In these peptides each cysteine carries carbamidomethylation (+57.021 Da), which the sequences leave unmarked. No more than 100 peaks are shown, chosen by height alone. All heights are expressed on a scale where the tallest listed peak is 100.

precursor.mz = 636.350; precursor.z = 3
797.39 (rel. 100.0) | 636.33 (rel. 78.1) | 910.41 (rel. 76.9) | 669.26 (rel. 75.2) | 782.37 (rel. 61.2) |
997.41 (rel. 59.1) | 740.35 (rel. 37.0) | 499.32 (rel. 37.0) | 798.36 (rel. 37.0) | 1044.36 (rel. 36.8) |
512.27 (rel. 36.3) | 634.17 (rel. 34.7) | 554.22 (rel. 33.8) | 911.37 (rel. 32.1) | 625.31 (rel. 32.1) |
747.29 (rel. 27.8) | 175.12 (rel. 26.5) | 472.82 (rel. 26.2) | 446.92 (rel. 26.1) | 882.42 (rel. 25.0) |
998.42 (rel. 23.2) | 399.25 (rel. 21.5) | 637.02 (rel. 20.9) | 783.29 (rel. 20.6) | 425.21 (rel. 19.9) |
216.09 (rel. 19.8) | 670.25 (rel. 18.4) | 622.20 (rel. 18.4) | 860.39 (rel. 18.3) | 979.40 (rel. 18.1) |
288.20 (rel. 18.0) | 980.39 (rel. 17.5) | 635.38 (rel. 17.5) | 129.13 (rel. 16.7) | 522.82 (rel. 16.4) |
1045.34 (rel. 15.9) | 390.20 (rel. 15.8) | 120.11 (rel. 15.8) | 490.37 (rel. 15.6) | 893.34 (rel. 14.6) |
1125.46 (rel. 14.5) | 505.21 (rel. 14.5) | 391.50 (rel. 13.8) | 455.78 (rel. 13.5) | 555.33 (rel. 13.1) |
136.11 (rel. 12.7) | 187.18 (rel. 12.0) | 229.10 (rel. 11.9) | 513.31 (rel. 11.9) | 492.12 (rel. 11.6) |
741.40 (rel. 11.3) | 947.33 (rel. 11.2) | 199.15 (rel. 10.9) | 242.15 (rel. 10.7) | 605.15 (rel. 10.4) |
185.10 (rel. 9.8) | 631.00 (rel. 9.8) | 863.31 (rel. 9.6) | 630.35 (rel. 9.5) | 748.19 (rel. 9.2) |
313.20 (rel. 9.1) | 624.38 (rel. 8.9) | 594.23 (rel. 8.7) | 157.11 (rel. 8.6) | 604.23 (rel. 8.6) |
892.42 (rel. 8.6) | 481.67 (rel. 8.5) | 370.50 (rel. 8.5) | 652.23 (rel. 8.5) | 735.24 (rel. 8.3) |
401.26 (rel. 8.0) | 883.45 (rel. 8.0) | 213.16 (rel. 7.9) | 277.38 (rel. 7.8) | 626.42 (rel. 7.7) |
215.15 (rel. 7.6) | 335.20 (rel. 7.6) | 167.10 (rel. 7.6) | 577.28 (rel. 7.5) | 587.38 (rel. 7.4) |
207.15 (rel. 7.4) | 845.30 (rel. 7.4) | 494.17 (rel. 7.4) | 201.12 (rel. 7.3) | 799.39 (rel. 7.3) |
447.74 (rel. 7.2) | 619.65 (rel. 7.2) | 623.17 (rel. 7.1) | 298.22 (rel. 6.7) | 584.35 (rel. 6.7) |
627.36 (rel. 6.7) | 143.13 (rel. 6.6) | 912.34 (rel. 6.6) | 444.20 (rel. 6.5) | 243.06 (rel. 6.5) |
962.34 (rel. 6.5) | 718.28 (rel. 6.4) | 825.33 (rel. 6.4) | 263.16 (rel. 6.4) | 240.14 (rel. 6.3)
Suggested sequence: RLEIIDGLSQLDEHIR (very high, 99%)
Mods: none
Calculated mass: 1906.0272 Da
Matched intensity: 53%
Backbone bonds with an ion: 12 of 15
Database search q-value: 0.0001
Species: Drosophila melanogaster
Marked peaks: 175.12 (y1 +R) | 288.20 (y2 +I) | 425.21 (y3 +H) | 213.16 (y3(2+)) | 554.22 (y4 +E) | 669.26 (y5 +D) | 335.20 (y5(2+)) | 782.37 (y6 +L) | 910.41 (y7 +Q) | 997.41 (y8 +S) | 512.27 (b4) | 625.31 (b5 +I) | 313.20 (b5(2+)) | 740.35 (b6 +D) | 797.39 (b7 +G) | 652.23 (y5-NH3) | 893.34 (y7-NH3) | 494.17 (b4-H2O) | 129.13 (a1) | 242.15 (a2) | 399.25 (b3 or b7(2+)) | 455.78 (b8(2+) or y7(2+)) | 490.37 (b9-H2O(2+) or y8-H2O(2+)) | 499.32 (y8(2+) or b9(2+)) | 892.42 (y7-H2O or b8-H2O) | 979.40 (y8-H2O or b9-H2O) | 630.35 (parent-H2O(3+)) | 513.31 (b4 iso1) | 555.33 (y4 iso1) | 626.42 (b5 iso1) | 670.25 (y5 iso1) | 741.40 (b6 iso1) | 783.29 (y6 iso1) | 798.36 (b7 iso1) | 911.37 (y7 iso1) | 998.42 (y8 iso1)

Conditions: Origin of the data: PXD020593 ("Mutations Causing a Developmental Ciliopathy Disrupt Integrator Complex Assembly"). Organisms in this study: Drosophila melanogaster and Homo sapiens. Conditions of this sample: strain: S2. The proteins underwent trypsin digestion. Measured on Orbitrap Fusion. Expect fragment mass errors of up to 0.5 m/z.